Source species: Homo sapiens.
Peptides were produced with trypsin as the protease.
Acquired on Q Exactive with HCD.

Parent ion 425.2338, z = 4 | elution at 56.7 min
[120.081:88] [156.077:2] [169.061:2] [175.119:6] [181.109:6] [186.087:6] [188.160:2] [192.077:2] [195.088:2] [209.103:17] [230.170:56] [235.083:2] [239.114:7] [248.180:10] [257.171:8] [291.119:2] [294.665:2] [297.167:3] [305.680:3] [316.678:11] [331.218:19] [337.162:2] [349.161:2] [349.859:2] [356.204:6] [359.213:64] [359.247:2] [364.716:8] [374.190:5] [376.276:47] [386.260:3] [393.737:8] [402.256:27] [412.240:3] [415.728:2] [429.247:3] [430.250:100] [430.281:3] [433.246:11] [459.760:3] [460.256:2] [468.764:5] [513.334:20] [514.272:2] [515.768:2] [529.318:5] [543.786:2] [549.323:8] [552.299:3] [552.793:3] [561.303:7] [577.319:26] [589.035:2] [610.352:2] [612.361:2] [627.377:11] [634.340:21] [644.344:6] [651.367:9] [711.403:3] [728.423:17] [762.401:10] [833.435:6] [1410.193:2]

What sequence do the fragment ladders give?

Precursor (4+) at m/z 425.2338: neutral mass 1696.906 Da.

y ions, from the C-terminus, starting at water plus a proton (19.018):
y1 376.276: +357.258 = K(+229.16)
y2 513.334: +137.058 = H
y3 627.377: +114.043 = N
y4 728.423: +101.046 = T
Subtracting the last y ion from MH+: 969.49 = residues not identified by this step

b series read N-terminus first; origin at a proton (1.007):
b1 359.213: +358.206 = E with the terminal +229.16
b2 430.250: +71.037 = A
b3 577.319: +147.069 = F
b4 634.340: +57.021 = G
b5 762.401: +128.061 = Q
b6 833.435: +71.034 = A

Across the two ladders, b 833.435 to the complement of y 728.423: 137.06 = H

It matches (tmt)-EAFGQAHTNHK(tmt), which is 1696.905 Da by calculation.

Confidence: almost certain, 99%
Fragment annotation: 430.25 [b2] | 120.08 [immonium F] | 359.21 [b1] | 230.17 [cleaved tag] | 376.28 [y1] | 402.26 [a2] | 577.32 [b3] | 634.34 [b4] | 513.33 [y2] | 331.22 [a1] | 209.10 [AH internal] | 728.42 [y4] | 433.25 [y5²⁺] | 627.38 [y3] | 762.40 [b5] | 257.17 [y2²⁺] | 549.32 [a3] | 364.72 [y4²⁺] | 239.11 [HT internal] | 561.30 [y8²⁺] | 356.20 [y4-NH3²⁺] | 181.11 [AH-CO internal] | 186.09 [GQ internal] | 833.44 [b6] | 468.76 [y6²⁺] | 552.79 [y8-NH3²⁺] | 711.40 [y4-NH3] | 459.76 [y6-H2O²⁺] | 552.30 [y8-H2O²⁺] | 412.24 [b2-H2O] | 305.68 [y3-NH3²⁺] | 460.26 [y6-NH3²⁺] | 610.35 [y3-NH3] | 359.25 [y1-NH3] | 337.16 [QAH internal]